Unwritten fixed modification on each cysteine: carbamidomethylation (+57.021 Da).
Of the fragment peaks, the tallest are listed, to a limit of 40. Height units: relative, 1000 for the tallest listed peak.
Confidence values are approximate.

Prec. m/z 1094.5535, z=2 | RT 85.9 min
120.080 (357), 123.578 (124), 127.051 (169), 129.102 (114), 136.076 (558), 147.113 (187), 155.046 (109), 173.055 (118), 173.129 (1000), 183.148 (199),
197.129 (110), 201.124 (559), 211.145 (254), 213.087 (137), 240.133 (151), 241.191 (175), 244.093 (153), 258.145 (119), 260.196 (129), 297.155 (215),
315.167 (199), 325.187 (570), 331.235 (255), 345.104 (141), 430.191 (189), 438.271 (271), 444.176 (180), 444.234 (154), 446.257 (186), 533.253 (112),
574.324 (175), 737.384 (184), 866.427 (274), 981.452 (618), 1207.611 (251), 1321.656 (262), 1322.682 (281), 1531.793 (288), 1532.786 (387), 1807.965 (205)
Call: SLGNGIDPLNIIDEYGADALK 90%
PTMs: none | Molecular formula: C96H154N24O34 | Explained intensity: 75% | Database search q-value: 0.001 | Source protein: Valine--tRNA ligase (valS, A0AA87NSA3) | Position in protein: 542-562 | Precursor neutral mass: 2187.092 Da | Residues the ladder does not order: S1-L2, N4-D7, P8-L9, G16-A17
What each peak is:
147.113	y1
260.196	y2
331.235	y3
446.257	y4
574.324	y6
737.384	y7
866.427	y8
981.452	y9
1207.611	y11
1321.656	y12
1531.793	y14
201.124	b2
258.145	b3
1322.682	b13
129.102	y1-H2O
240.133	b3-H2O
173.129	a2
183.148	PL-CO internal
211.145	PL internal
213.087	DP internal
244.093	GAD internal
325.187	PLN internal
438.271	PLNI internal
136.076	imm Y
1532.786	y14 M+1

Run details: Recorded for this sample: material: cell pellet. Digestion enzyme: trypsin. Data were collected on Q Exactive.